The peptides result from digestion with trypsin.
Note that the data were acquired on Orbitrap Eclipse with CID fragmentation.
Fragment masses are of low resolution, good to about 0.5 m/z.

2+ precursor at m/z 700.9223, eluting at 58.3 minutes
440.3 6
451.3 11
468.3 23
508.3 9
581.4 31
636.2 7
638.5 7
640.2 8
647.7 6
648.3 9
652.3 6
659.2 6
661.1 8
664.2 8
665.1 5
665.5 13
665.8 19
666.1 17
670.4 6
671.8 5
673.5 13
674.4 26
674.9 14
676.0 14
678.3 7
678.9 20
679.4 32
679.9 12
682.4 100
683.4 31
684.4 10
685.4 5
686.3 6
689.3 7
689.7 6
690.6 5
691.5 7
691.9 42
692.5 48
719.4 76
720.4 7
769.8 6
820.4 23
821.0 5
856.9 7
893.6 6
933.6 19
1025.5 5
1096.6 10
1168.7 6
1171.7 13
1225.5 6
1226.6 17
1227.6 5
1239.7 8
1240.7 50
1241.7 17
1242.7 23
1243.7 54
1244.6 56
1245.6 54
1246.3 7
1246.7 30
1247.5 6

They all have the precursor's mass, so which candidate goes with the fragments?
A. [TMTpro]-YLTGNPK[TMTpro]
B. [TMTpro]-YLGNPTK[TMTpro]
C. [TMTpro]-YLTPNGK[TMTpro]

Select C ([TMTpro]-YLTPNGK[TMTpro]). Looking at matched b and y ions, we get 7 for A, 6 for B and 9 for C.

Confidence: probable, 95%
Annotation: {"y1": 451.3, "y2": 508.3, "y4": 719.4, "y5": 820.4, "y6": 933.6, "b1": 468.3, "b2": 581.4, "b3": 682.4, "b5": 893.6, "a1": 440.3, "precursor-H2O++": 691.9, "b3 isotope": 683.4, "y4 isotope": 720.4}